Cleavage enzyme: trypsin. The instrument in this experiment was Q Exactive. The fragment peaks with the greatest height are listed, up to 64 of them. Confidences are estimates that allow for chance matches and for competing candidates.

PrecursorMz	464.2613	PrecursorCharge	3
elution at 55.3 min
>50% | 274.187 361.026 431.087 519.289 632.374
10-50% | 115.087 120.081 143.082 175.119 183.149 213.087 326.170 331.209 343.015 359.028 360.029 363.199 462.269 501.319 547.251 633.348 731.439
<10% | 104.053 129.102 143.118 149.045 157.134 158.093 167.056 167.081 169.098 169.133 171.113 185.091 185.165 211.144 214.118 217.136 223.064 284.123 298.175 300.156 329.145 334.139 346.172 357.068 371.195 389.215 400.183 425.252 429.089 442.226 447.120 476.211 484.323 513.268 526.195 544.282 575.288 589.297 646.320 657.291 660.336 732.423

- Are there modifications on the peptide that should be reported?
  None.

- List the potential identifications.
  AAAIDAFVLGVSTR (prob. 0.99)

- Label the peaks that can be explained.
  175.12 [y1] | 363.20 [y3] | 462.27 [y4] | 519.29 [y5] | 632.37 [y6] | 731.44 [y7] | 143.08 [b2] | 214.12 [b3] | 442.23 [b5] | 513.27 [b6] | 660.34 [b7] | 158.09 [y1-NH3] | 346.17 [y3-NH3] | 115.09 [a2] | 300.16 [int. AID] | 334.14 [int. DAF] | 371.20 [int. AAID] | 120.08 [imm F]

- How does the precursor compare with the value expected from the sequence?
  The calculated m/z comes out at 464.2611, for an error of +0.3 ppm.